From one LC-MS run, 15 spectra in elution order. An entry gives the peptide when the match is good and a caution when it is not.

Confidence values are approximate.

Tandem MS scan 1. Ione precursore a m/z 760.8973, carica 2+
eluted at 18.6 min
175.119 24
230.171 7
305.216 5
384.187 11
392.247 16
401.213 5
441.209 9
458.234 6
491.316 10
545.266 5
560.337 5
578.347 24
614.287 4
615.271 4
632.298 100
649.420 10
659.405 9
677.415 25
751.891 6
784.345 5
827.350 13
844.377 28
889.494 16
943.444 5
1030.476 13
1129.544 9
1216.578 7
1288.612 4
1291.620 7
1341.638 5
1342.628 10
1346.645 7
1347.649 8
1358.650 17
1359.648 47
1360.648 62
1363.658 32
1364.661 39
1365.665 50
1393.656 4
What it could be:
* [TMTpro]-SVSVPDSSGPER (very high)
Elemental formula: C57[13C]7H106N16[15N]2O24 | Calculated mass: 1519.7803 Da | Cleavages seen: 9 of 11 | From protein: Heterogeneous nuclear ribonucleoprotein K (HNRNPK, P61978) | Residues the ladder does not order: P5-D6, P10-E11
Explained peaks:
ion	m/z
y1	175.119
intact tag	305.216
y3-NH3	384.187
b1	392.247
y3	401.213
y4-NH3	441.209
y4	458.234
b2	491.316
y5	545.266
b3-H2O	560.337
b3	578.347
y6-H2O	614.287
y6-NH3	615.271
y6	632.298
a4	649.420
b4-H2O	659.405
b4	677.415
precursor-H2O(2+)	751.891
y8-NH3	827.350
y8	844.377
b6	889.494
y9	943.444
y10	1030.476
y11	1129.544

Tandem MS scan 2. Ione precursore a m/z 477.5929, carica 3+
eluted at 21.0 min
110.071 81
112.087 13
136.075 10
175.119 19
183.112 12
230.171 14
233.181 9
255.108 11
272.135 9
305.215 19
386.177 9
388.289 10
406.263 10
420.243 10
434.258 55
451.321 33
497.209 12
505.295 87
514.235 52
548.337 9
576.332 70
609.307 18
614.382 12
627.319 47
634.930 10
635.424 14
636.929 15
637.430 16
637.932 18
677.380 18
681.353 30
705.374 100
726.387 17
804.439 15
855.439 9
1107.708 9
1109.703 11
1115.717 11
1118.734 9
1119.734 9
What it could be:
* [TMTpro]-EAAEVLQNN[Ammonia-loss]R (moderate)
* [TMTpro]-EAAEVLQN[Ammonia-loss]NR (very low)
The site of the modification is ambiguous.
Explained peaks for the leading candidate:
ion	m/z
Imm-R-NH3	112.087
y1	175.119
y2-NH3	255.108
y2	272.135
intact tag	305.215
y3	386.177
a1	406.263
b1	434.258
y4-NH3	497.209
b2	505.295
y4	514.235
a3	548.337
b3	576.332
y5	627.319
a4	677.380
b4	705.374
y6	726.387
b5	804.439
y7	855.439

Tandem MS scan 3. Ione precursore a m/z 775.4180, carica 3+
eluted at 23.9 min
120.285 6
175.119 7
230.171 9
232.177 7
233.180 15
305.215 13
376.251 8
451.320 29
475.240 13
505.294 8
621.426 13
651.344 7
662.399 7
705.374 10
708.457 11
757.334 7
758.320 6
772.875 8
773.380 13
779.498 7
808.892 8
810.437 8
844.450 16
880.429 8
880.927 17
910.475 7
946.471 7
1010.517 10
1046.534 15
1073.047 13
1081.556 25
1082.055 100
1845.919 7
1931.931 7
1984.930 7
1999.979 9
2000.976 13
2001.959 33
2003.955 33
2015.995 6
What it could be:
* [TMTpro]-AEAERPEEQAEASGLK[TMTpro] selected as M+1 (low)
* [TMTpro]-AEAERPEEQ[Deamidated]AEASGLK[TMTpro] (very low)
Either deamidation, or the instrument picked a heavier isotope.
From protein: A-kinase anchor protein 12 (AKAP12, Q02952)
Explained peaks for the leading candidate:
ion	m/z
intact tag	305.215
b1	376.251
y1	451.320
b2	505.294
y3	621.426
b4	705.374
y4	708.457
b11(2+)	772.875
b11(2+) isotope	773.380
y5	779.498
b5-NH3	844.450
b14(2+)	880.429
b14(2+) isotope	880.927

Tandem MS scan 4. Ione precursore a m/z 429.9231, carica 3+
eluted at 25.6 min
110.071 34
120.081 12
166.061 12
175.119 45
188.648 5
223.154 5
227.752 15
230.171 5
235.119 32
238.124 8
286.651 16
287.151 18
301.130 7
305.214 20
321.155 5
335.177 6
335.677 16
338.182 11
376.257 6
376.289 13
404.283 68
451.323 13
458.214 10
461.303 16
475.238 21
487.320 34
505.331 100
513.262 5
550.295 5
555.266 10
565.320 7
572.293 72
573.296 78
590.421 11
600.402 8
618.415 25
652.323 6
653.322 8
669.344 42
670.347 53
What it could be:
* [TMTpro]-VTLPPHYR selected as M+1 (very high)
Elemental formula: C54[13C]7H96N14[15N]2O14 | Calculated mass: 1285.7467 Da | Cleavages seen: 7 of 7 | From protein: Large ribosomal subunit protein uL24m (MRPL24, Q96A35) | Residues the ladder does not order: none
Explained peaks:
ion	m/z
Imm-H	110.071
y1	175.119
internal PH	235.119
y3(2+)	238.124
y4(2+)	286.651
y4(2+) isotope	287.151
internal HY	301.130
intact tag	305.214
y2-NH3	321.155
y5(2+)	335.177
y5(2+) isotope	335.677
y2	338.182
a1	376.289
b1	404.283
y3-NH3	458.214
y3	475.238
b2-H2O	487.320
b2	505.331
y4-NH3	555.266
y4	572.293
y4 isotope	573.296
a3	590.421
b3-H2O	600.402
b3	618.415
y5-NH3	652.323
y5-NH3 isotope	653.322
y5	669.344
y5 isotope	670.347

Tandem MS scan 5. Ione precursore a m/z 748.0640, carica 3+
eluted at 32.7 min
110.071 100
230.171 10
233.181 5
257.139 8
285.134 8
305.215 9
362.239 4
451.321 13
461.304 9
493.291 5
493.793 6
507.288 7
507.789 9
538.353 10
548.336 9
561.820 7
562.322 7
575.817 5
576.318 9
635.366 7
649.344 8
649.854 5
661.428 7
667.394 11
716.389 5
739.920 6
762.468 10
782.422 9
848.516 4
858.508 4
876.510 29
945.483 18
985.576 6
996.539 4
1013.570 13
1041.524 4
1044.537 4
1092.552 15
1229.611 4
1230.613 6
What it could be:
* [TMTpro]-GVSLTNHHFYDESK[TMTpro] (very high)
Elemental formula: C88[13C]14H154N22[15N]4O30 | Calculated mass: 2241.1675 Da | Cleavages seen: 12 of 13 | From protein: Glucosidase 2 subunit beta (PRKCSH, P14314) | Residues the ladder does not order: L4-T5
Explained peaks:
ion	m/z
Imm-H	110.071
internal HF-CO	257.139
internal HF	285.134
intact tag	305.215
b1	362.239
y1	451.321
b2	461.304
b7(2+)	507.288
b7(2+) isotope	507.789
y2	538.353
b3	548.336
b8(2+)	575.817
y3	667.394
b5	762.468
y4	782.422
a6	848.516
b6-H2O	858.508
b6	876.510
y5	945.483
a7	985.576
b7-NH3	996.539
b7	1013.570
y6	1092.552
y7	1229.611
y7 isotope	1230.613

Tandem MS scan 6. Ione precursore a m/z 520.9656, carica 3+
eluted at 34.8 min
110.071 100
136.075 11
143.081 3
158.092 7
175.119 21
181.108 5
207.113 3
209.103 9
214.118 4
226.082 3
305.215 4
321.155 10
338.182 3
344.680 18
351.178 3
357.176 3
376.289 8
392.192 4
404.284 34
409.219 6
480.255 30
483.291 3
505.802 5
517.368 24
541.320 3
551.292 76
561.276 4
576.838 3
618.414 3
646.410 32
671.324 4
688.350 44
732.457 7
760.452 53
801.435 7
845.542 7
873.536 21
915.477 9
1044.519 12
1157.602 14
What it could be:
* [TMTpro]-VIENLHAAAYR (very high)
Elemental formula: C64[13C]7H114N18[15N]2O19 | Calculated mass: 1559.8745 Da | Cleavages seen: 10 of 10 | From protein: Cytochrome b-c1 complex subunit 2, mitochondrial (UQCRC2, P22695) | Residues the ladder does not order: none
Explained peaks:
ion	m/z
Imm-H	110.071
Imm-Y	136.075
internal AA	143.081
y1-NH3	158.092
y1	175.119
internal HA-CO	181.108
internal HA	209.103
internal AAA	214.118
intact tag	305.215
y2-NH3	321.155
y2	338.182
y6(2+)	344.680
internal HAAA	351.178
internal IEN	357.176
a1	376.289
y3-NH3	392.192
b1	404.284
y3	409.219
y4	480.255
b6(2+)	505.802
b2	517.368
b7(2+)	541.320
y5	551.292
b8(2+)	576.838
a3	618.414
b3	646.410
y6-NH3	671.324
y6	688.350
a4	732.457
b4	760.452
y7	801.435
a5	845.542
b5	873.536
y8	915.477
y9	1044.519
y10	1157.602

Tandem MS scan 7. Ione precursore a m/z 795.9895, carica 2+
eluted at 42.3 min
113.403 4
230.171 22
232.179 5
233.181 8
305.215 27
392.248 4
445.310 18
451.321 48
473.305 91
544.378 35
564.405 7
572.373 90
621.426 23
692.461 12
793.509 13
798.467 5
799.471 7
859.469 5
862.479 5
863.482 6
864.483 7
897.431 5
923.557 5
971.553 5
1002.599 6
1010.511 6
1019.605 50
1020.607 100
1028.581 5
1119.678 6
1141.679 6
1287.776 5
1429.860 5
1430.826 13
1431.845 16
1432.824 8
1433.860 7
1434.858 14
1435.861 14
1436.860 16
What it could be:
* [TMTpro]-PAVPETAGIK[TMTpro] (very high)
Elemental formula: C60[13C]14H125N13[15N]4O20 | Calculated mass: 1589.9638 Da | Cleavages seen: 7 of 9 | From protein: DNA methyltransferase 1-associated protein 1 (DMAP1, Q9NPF5) | Residues the ladder does not order: P1-A2, P4-E5
Explained peaks:
ion	m/z
intact tag	305.215
a2	445.310
y1	451.321
b2	473.305
a3	544.378
y2	564.405
b3	572.373
y3	621.426
y4	692.461
y5	793.509
b5	798.467
y7	1019.605

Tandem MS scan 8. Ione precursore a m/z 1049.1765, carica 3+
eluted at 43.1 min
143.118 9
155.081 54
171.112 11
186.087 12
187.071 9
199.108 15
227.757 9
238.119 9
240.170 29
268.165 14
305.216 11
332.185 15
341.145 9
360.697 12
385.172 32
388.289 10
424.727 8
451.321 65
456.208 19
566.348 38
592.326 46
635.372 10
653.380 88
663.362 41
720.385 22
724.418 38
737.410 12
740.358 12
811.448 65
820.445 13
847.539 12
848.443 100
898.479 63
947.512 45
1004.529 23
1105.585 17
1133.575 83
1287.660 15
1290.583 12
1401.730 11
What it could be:
* [TMTpro]-GTEAGQVGEPGIPTGEAGPSC[Trioxidation]SSASDK[TMTpro] (high)
Elemental formula: C116[13C]14H211N31[15N]4O52S | Calculated mass: 3144.5014 Da | Cleavages seen: 15 of 26 | From protein: Protein phosphatase 1G (PPM1G, O15355) | Residues the ladder does not order: G1-E3, P10-G11, I12-A17, G18-C21
Explained peaks:
ion	m/z
internal GI-CO	143.118
internal PG	155.081
internal GI	171.112
internal GQ	186.087
internal GE	187.071
internal PT	199.108
internal PGI	268.165
intact tag	305.216
internal GEPG	341.145
internal PTGE	385.172
y1	451.321
internal PTGEA	456.208
y2	566.348
b3	592.326
y3-H2O	635.372
y3	653.380
b4	663.362
b5	720.385
y4	724.418
y5	811.448
a6	820.445
b6	848.443
y6	898.479
b7	947.512
b8	1004.529
a9	1105.585
b9	1133.575
b11	1287.660
y10	1290.583

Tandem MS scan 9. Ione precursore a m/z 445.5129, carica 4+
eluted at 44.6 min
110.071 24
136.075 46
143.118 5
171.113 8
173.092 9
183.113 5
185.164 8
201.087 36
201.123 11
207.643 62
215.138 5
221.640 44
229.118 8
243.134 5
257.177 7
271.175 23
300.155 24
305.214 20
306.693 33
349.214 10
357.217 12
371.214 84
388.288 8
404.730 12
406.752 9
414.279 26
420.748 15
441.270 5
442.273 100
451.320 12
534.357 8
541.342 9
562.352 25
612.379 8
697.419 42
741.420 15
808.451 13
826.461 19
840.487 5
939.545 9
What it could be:
* [TMTpro]-HVAEVLEYT[Dehydrated]K[TMTpro] (high)
Elemental formula: C70[13C]14H133N15[15N]4O22 | Calculated mass: 1778.0224 Da | Cleavages seen: 9 of 9 | From protein: Eukaryotic translation initiation factor 2 subunit 1 (EIF2S1, P05198) | Residues the ladder does not order: none
Explained peaks:
ion	m/z
Imm-H	110.071
Imm-Y	136.075
internal VA-CO	143.118
internal VA	171.113
internal AE-CO	173.092
internal AE	201.087
internal EV-CO	201.123
internal LE-CO	215.138
b1(2+)	221.640
internal EV	229.118
internal LE	243.134
b2(2+)	271.175
internal VAE	300.155
intact tag	305.214
b3(2+)	306.693
y3(2+)	349.214
b4(2+)	371.214
y4-H2O(2+)	404.730
a1	414.279
b5(2+)	420.748
b1	442.273
y1	451.320
y2	534.357
b2	541.342
b3	612.379
y3	697.419
b4	741.420
y4-H2O	808.451
y4	826.461
b5	840.487
y5	939.545

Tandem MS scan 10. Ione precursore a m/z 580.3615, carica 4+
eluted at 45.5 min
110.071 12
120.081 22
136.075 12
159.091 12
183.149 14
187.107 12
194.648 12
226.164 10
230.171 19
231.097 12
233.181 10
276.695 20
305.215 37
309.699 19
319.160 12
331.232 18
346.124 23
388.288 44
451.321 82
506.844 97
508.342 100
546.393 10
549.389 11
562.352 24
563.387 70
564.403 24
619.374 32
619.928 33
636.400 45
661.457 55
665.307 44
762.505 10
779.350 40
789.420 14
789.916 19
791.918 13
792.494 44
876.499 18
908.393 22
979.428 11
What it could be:
* [TMTpro]-KFK[TMTpro]LITEDVQGK[TMTpro] (moderate)
* K[TMTpro]FK[TMTpro]LITEDVQGK[TMTpro] (very low)
The site of the modification is ambiguous.
From protein: Small ribosomal subunit protein eS1 (RPS3A, P61247)
Explained peaks for the leading candidate:
ion	m/z
Imm-F	120.081
y1(2+)	226.164
internal TE	231.097
intact tag	305.215
internal TED	346.124
y1	451.321
b3(2+)	506.844
y2	508.342
internal K[TMTpro]L	546.393
b4(2+)	563.387
y3-NH3	619.374
b5(2+)	619.928
y3	636.400
b8(2+)	792.494

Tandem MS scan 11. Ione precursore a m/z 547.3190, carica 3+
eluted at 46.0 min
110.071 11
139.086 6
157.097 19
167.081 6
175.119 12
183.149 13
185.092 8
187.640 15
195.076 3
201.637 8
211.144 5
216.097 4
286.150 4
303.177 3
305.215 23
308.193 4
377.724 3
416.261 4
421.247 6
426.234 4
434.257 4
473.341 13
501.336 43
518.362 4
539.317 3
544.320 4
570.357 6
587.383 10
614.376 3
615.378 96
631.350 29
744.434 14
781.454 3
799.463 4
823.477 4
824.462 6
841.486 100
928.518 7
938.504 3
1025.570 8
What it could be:
* [TMTpro]-PVNPSPLSQLQR (very high)
Elemental formula: C66[13C]7H123N19[15N]2O21 | Calculated mass: 1638.9378 Da | Cleavages seen: 10 of 11 | From protein: Acyl-coenzyme A thioesterase 8 (ACOT8, O14734) | Residues the ladder does not order: P1-V2
Explained peaks:
ion	m/z
internal PS-CO	157.097
internal PS-H2O	167.081
y1	175.119
internal PL-CO	183.149
internal PS	185.092
internal PL	211.144
internal SQ	216.097
y2-NH3	286.150
y2	303.177
intact tag	305.215
y3	416.261
y7(2+)	421.247
internal PLSQ	426.234
a2	473.341
b2	501.336
internal PLSQL	539.317
y4	544.320
a3	587.383
b3	615.378
y5	631.350
y6	744.434
b5-H2O	781.454
b5	799.463
y7-H2O	823.477
y7-NH3	824.462
y7	841.486
y8	928.518
y9	1025.570

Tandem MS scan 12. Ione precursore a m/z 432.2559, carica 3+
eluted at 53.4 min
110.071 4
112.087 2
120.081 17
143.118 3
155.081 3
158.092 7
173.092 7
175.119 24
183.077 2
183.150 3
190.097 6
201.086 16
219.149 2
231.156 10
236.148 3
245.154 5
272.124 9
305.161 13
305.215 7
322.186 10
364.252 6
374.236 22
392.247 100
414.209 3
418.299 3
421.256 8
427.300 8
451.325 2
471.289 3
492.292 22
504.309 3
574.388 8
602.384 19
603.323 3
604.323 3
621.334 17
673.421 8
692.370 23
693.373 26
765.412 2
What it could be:
* [TMTpro]-SPIAEAVFR selected as M+1 (very high)
Elemental formula: C53[13C]7H97N13[15N]2O16 | Calculated mass: 1292.7413 Da | Cleavages seen: 7 of 8 | From protein: Low molecular weight phosphotyrosine protein phosphatase (ACP1, P24666) | Residues the ladder does not order: P2-I3
Explained peaks:
ion	m/z
Imm-R-NH3	112.087
Imm-F	120.081
y1-NH3	158.092
internal AE-CO	173.092
y1	175.119
internal AE-H2O	183.077
internal AE	201.086
internal AEA	272.124
y2-NH3	305.161
intact tag	305.215
y2	322.186
a1	364.252
b1	392.247
y3	421.256
b2-H2O	471.289
y4	492.292
a3	574.388
b3	602.384
y5-H2O	603.323
y5-H2O isotope	604.323
y5	621.334
b4	673.421
y6	692.370
y6 isotope	693.373

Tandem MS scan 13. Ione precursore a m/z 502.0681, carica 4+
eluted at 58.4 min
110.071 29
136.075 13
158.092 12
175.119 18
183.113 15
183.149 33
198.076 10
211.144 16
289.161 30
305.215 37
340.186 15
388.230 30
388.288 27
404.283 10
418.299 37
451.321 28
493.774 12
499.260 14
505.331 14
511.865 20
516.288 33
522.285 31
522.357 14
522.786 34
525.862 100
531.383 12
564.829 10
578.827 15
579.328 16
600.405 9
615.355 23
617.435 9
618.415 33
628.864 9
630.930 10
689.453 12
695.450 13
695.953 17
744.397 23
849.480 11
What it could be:
* [TMTpro]-ILSK[TMTpro]PIEVQVGGR selected as M+1 (very high)
Elemental formula: C78[13C]14H160N20[15N]4O24 | Calculated mass: 2003.2388 Da | Cleavages seen: 10 of 12 | From protein: Probable ATP-dependent RNA helicase DDX46 (DDX46, Q7L014) | Residues the ladder does not order: P5-I6
Explained peaks:
ion	m/z
y1-NH3	158.092
y1	175.119
internal PI-CO	183.149
internal PI	211.144
y3	289.161
intact tag	305.215
internal PIE	340.186
y4	388.230
b1	418.299
y5-NH3	499.260
y5	516.288
b4(2+)	525.862
b2	531.383
b3-H2O	600.405
y6	615.355
b3	618.415
b6(2+)	630.930
b7(2+)	695.450
b7(2+) isotope	695.953
y7	744.397

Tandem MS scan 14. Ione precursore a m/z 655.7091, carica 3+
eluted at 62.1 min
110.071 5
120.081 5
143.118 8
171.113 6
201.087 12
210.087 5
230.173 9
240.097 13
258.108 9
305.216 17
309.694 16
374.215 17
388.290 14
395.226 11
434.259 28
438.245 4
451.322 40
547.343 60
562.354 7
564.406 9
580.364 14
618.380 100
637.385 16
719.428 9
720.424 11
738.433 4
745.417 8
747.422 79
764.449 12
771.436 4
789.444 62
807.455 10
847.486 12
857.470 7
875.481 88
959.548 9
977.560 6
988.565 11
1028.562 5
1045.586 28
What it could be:
* [TMTpro]-ELAEQLGLS[Dehydrated]TGEK[TMTpro] (moderate)
* [TMTpro]-ELAEQLGLST[Dehydrated]GEK[TMTpro] (very low)
The site of the modification is ambiguous.
From protein: Eukaryotic translation initiation factor 3 subunit G (EIF3G, O75821)
Explained peaks for the leading candidate:
ion	m/z
internal LG-CO	143.118
internal LG	171.113
internal AE	201.087
internal EQ-H2O	240.097
internal EQ	258.108
intact tag	305.216
y5-H2O(2+)	395.226
b1	434.259
y1	451.322
b2	547.343
y2-H2O	562.354
y2	580.364
b3	618.380
y3	637.385
a4	719.428
y4-H2O	720.424
y4	738.433
b4	747.422
y5-H2O	789.444
y5	807.455
a5	847.486
b5-H2O	857.470
b5	875.481
y7-H2O	959.548
y7	977.560
b6	988.565
b7-NH3	1028.562
b7	1045.586

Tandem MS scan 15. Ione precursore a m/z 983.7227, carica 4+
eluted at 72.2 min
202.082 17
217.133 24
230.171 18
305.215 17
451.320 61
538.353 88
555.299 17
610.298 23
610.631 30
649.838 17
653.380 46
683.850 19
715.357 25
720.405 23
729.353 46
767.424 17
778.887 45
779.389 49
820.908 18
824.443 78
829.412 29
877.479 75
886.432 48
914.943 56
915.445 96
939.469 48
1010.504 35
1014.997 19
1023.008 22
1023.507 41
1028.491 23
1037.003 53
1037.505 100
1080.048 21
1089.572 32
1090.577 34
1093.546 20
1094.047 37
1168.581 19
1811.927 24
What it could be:
* [TMTpro]-RGSDELFSTC[Carbamidomethyl]VTNGPFIMSSNSASAAN[Deamidated]GNDSK[TMTpro] selected as M+1 (high)
Elemental formula: C151[13C]14H262N42[15N]4O60S2 | Calculated mass: 3929.8657 Da | Cleavages seen: 16 of 31 | From protein: Polypyrimidine tract-binding protein 1 (PTBP1, P26599) | Residues the ladder does not order: R1-F7, S8-C10, P15-F16, M18-A23, S24-A25
Explained peaks:
ion	m/z
internal SN	202.082
intact tag	305.215
y1	451.320
y2	538.353
b7(2+)	555.299
y3	653.380
b10(2+)	729.353
y4	767.424
b11(2+)	778.887
b11(2+) isotope	779.389
y5	824.443
b12(2+)	829.412
b13(2+)	886.432
b14(2+)	914.943
b14(2+) isotope	915.445
y6	939.469
y7	1010.504
b16-NH3(2+)	1028.491
b16(2+)	1037.003
b16(2+) isotope	1037.505
b17(2+)	1093.546
b17(2+) isotope	1094.047
y9	1168.581

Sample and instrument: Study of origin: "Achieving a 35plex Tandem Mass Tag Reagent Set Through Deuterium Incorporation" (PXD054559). Origin (species): Homo sapiens. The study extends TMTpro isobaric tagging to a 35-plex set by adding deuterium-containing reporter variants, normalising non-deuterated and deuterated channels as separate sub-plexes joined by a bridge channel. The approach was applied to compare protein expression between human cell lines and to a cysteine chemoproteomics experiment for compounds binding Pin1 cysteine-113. Conditions of this sample: material: cells. Enzyme: trypsin. Fragmentation = HCD.